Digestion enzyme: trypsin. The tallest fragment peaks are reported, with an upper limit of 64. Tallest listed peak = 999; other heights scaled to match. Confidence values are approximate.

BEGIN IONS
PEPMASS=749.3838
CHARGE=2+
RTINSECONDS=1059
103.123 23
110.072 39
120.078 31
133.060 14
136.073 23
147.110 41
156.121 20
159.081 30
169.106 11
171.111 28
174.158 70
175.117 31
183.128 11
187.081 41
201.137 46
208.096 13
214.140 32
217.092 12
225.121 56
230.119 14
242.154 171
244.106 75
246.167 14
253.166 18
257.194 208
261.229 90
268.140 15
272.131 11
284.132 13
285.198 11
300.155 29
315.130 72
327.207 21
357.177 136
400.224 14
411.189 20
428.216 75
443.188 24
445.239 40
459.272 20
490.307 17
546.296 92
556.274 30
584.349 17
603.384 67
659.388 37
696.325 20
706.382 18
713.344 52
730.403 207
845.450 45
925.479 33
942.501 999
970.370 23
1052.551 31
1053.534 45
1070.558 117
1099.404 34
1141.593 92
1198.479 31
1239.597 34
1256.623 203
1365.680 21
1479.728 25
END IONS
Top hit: LQDAQPDAISGNLR (firm)
Modified residues: none; Chemical formula: C62H104N20O23; Explained intensity: 60%; Bond coverage: 9 of 13
Identified fragments: y1 175.117; b2-NH3 225.121; b2 242.154; internal DAI 300.155; internal QDA 315.130; b3 357.177; b4-NH3 411.189; b4 428.216; internal QDAQ 443.188; y4 459.272; y5 546.296; b5 556.274; y6 659.388; y8 845.450; y9-NH3 925.479; y9 942.501; y10-H2O 1052.551; y10-NH3 1053.534; y10 1070.558; y11 1141.593; y12-NH3 1239.597; y12 1256.623